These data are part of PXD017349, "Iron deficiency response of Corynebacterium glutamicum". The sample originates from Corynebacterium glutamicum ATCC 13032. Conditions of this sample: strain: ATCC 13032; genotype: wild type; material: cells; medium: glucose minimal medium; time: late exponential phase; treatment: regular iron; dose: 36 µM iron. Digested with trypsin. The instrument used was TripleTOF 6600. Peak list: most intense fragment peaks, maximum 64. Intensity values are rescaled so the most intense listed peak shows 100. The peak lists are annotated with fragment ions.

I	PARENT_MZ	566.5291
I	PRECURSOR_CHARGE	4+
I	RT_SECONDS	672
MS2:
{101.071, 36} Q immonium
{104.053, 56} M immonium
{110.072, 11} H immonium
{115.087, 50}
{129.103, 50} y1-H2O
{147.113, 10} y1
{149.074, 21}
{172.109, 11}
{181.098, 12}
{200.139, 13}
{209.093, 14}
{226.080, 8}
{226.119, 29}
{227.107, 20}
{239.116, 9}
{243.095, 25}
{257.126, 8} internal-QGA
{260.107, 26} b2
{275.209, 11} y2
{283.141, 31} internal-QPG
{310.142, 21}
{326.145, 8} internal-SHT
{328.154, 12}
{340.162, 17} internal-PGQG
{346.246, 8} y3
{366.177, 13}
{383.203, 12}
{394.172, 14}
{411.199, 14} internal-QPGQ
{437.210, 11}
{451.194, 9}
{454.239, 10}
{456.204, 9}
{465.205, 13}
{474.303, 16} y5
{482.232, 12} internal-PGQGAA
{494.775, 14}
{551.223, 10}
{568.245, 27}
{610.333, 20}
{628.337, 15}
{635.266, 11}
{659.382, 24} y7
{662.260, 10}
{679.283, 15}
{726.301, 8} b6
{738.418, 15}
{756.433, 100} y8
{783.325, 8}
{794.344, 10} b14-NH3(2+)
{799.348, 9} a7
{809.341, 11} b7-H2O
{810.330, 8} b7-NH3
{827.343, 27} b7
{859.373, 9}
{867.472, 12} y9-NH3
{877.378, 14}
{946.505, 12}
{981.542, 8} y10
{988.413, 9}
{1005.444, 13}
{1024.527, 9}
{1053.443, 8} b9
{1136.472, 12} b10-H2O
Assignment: MQNQSHTPETQPQPGQGAAKK
ID confidence: very high, 99%
Chemical formula: C93H151N31O33S
Calculated monoisotopic mass: 2262.0811 Da
Precursor error: +2.7 ppm
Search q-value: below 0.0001
Order not shown by the fragments: M1-Q2, N3-H6, P8-E9, T10-Q11, P12-Q13, G15-Q16, G17-A18